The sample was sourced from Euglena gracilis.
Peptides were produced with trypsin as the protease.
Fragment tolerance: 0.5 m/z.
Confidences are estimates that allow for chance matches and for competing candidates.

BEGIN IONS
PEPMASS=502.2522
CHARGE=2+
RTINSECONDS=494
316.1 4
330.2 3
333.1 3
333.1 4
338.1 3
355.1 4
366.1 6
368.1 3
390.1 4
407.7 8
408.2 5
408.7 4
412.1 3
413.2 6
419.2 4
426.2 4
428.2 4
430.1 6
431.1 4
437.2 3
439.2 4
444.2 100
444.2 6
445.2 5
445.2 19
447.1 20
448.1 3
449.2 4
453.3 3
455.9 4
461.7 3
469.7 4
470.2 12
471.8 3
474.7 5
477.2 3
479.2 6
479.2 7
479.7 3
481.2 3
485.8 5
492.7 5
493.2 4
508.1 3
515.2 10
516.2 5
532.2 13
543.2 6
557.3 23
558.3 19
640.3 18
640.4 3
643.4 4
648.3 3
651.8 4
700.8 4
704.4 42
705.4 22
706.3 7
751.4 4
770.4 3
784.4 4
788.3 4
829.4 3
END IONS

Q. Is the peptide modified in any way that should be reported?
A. Yes, it has oxidation on M5.

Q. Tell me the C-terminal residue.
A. It is arginine (R).

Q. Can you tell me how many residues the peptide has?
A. It contains 10 residues.

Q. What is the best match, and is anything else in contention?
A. GGGQM[Oxidation]IPTAR
Reliability: 0.99
Could also be: none

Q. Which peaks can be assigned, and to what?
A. 444.2 is y4 | 704.4 is y6 | 557.3 is y5 | 705.4 is y6 iso1 | 447.1 is b5 | 640.3 is b7-NH3 | 532.2 is a6 | 430.1 is b5-NH3 | 543.2 is b6-NH3 | 426.2 is y4-H2O | 448.1 is b5 iso1 | 829.4 is b9 | 330.2 is y3-NH3

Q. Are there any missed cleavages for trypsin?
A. No.

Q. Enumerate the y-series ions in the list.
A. y4, y5 and y6.

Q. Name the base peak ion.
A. m/z 444.2 is due to y4, that is, the last 4 residues (PTAR), charge 1+.

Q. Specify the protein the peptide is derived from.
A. Elongation factor 2 (EF2, Q9M655), residues 673 to 682.